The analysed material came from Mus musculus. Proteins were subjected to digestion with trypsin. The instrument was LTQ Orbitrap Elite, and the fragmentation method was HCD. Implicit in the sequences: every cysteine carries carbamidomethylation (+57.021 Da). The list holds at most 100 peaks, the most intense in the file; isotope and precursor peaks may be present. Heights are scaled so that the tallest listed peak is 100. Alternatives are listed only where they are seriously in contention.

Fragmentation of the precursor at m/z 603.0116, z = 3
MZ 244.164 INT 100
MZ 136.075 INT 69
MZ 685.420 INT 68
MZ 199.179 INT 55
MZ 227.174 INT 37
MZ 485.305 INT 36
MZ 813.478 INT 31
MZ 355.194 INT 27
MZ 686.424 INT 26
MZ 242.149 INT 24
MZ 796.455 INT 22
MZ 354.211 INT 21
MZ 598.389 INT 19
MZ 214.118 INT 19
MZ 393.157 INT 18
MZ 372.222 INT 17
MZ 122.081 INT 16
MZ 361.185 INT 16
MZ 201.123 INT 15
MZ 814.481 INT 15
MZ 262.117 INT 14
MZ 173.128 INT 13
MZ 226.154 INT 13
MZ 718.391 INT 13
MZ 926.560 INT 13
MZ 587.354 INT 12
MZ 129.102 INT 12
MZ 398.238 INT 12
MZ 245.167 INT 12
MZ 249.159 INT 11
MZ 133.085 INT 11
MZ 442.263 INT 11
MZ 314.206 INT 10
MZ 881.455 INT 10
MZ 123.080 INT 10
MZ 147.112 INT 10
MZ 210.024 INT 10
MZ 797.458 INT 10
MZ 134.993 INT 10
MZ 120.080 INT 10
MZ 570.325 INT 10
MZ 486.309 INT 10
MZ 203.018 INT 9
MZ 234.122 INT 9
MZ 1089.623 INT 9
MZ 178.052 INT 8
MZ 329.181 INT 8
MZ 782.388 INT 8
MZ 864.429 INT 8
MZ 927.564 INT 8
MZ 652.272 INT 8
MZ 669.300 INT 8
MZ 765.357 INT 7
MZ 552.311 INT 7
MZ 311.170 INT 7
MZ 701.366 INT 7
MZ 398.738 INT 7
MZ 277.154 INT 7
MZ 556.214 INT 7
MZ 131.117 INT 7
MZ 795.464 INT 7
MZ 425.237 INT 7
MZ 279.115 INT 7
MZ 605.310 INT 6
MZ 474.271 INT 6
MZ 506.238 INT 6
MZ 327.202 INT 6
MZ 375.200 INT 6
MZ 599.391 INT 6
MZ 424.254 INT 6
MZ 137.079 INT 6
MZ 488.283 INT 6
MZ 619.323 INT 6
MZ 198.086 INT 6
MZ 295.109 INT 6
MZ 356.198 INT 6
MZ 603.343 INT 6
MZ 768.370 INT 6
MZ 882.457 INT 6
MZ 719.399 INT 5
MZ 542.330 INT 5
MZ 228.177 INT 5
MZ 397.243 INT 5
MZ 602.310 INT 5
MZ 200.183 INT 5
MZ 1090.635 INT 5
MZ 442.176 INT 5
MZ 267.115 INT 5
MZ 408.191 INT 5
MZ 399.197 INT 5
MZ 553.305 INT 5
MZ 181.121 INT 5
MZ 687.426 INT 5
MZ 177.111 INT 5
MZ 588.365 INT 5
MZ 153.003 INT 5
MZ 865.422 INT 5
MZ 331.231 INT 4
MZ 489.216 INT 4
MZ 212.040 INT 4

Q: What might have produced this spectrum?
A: LLVNFMYLQSLLQPK, probability 99%

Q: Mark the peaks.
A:
147.112,y1
244.164,y2
372.222,y3
485.305,y4
598.389,y5
685.420,y6
813.478,y7
926.560,y8
1089.623,y9
227.174,b2
587.354,b5
718.391,b6
881.455,b7
129.102,y1-18
226.154,y2-18
354.211,y3-18
355.194,y3-17
795.464,y7-18
796.455,y7-17
398.238,y7-18^2+
570.325,b5-17
701.366,b6-17
864.429,b7-17
199.179,a2
173.128,SL-28 internal
201.123,SL internal
214.118,VN internal
234.122,NF-28 internal
242.149,LQ internal
249.159,YL-28 internal
262.117,NF internal
267.115,MY-28 internal
277.154,YL internal
279.115,FM internal
295.109,MY internal
311.170,LQS-18 internal
314.206,SLL internal
327.202,LVN internal
329.181,LQS internal
361.185,VNF internal
393.157,NFM internal
408.191,MYL internal
442.176,FMY internal
442.263,LQSL internal
474.271,LVNF internal
120.080,imm(F)
136.075,imm(Y)
137.079,imm(Y) iso1
200.183,a2 iso1
228.177,b2 iso1
245.167,y2 iso1
356.198,y3-17 iso1
398.738,y7-18^2+ iso1
486.309,y4 iso1
599.391,y5 iso1
686.424,y6 iso1
687.426,y6 iso2
719.399,b6 iso1
797.458,y7-17 iso1
814.481,y7 iso1
882.457,b7 iso1
927.564,y8 iso1
1090.635,y9 iso1

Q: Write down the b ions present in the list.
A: b2, b5, b6 and b7.

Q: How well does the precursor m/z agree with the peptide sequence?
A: Calculated m/z 603.0111 implies an error of +0.9 ppm.

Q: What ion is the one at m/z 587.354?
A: m/z 587.354 is assigned as b5, that is, the first 5 residues (LLVNF), charge 1+.